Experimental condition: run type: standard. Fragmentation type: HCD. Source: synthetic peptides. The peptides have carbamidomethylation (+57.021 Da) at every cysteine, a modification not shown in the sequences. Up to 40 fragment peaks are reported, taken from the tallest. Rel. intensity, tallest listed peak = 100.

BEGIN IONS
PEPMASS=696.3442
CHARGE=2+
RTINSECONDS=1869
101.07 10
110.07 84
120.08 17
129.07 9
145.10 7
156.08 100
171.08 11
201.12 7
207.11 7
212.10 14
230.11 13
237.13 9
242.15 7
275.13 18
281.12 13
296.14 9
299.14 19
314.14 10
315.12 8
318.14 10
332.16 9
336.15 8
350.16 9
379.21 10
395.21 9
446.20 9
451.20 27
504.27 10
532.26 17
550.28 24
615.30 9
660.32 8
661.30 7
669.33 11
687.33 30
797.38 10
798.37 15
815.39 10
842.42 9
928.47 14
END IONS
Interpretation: GATSFLQHVTGHH (prob. 99%)
Elemental formula: C61H90N20O18
Calculated mass: 1390.6742 Da
Mass error: -0.3 ppm
Explained intensity: 84%
Precursor neutral mass: 1390.674 Da
Residues the ladder does not order: G1-A2, S4-F5, G11-H12
Marked peaks:
y1 156.08
imm H 110.07
y6 687.33
y4 451.20
y5 550.28
b4-H2O 299.14
y2-H2O 275.13
imm F 120.08
y5-H2O 532.26
y7-NH3 798.37
b3-H2O 212.10
y8 928.47
b3 230.11
y6-H2O 669.33
y7-H2O 797.38
LQH internal 379.21
a2 101.07
TSF-H2O internal 318.14
y7 815.39
b5-H2O 446.20
HVTG internal 395.21
HV internal 237.13
TGH internal 296.14
y3 350.16
b2 129.07
b8 842.42
TSF internal 336.15
LQ internal 242.15
VT internal 201.12